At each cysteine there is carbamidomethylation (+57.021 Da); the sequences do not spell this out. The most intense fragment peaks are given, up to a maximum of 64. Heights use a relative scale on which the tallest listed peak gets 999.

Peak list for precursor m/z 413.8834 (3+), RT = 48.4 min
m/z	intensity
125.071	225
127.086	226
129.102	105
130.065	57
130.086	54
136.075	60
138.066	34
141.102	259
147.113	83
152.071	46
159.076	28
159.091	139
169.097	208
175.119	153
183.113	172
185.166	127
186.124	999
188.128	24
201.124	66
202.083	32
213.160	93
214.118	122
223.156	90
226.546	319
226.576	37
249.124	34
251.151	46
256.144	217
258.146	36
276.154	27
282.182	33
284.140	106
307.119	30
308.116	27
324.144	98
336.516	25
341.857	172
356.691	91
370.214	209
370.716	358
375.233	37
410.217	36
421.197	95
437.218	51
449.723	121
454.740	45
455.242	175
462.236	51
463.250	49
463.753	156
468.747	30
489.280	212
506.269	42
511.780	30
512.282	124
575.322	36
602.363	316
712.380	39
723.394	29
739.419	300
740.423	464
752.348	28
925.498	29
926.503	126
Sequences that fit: {"EVLGEHIWEK": "90%"}
PTMs: none
Molecular formula: C57H86N14O17
Theoretical neutral mass: 1238.6295 Da
Error: -0.9 ppm
Observed mass: 1238.628 Da
Residues the ladder does not order: E1-V2, G4-E5
Ions assigned:
159.09 immonium W
449.72 y7++
129.10 y1-H2O
356.69 y5++
147.11 y1
201.12 a2
130.09 y1-NH3
462.24 y3
506.27 y8++
712.38 y5
575.32 y4
258.15 y2-H2O
276.15 y2
Likely interfering peptide: NVPWHINSIR, charge 3, m/z 412.56; its peaks: y1 175.12, b2 214.12, y3 375.23, y4 489.28, y5 602.36, y6 739.42, y7 925.50

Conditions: Organism: Fervidobacterium pennivorans DSM 9078. Proteins were extracted by bead-beating, briefly run into SDS-PAGE as a single band, alkylated and digested with trypsin. Peptides were analysed on an Orbitrap Exploris 480 in data-dependent mode and quantified by spectral counting. Experimental condition: strain: DSM 9078; genome: CP003260. Proteins were digested with trypsin. Measured on Orbitrap Exploris 480.